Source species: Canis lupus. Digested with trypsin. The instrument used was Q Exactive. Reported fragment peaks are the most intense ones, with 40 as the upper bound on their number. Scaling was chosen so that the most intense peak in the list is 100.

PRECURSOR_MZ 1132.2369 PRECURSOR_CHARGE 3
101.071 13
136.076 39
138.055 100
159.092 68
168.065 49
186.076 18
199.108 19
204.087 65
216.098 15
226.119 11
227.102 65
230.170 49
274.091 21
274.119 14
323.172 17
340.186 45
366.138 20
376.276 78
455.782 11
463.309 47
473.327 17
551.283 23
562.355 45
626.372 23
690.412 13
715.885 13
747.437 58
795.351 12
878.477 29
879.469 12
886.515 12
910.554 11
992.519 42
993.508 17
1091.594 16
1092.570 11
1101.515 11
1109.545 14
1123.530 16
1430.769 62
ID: GSLSSQNQDGILSQSWYIPELVNMGQWK[TMT6plex] - 0.90
Chemical formula: C148[13C]4H233N38[15N]O47S; Precursor error: +0.7 ppm; Bond coverage: 8 of 27; Protein: Complement C3 (C3, A0A8C0NYP3); Order taken from the database: G1-I18, P19-L21
Matched peaks: y1 376.276, y2 562.355, y3 690.412, y4 747.437, y5 878.477, y6 992.519, y7 1091.594, y10 1430.769, y10^2 715.885, int(IPE) 340.186, imm(Q) 101.071, imm(Y) 136.076, imm(W) 159.092, tag ion 230.170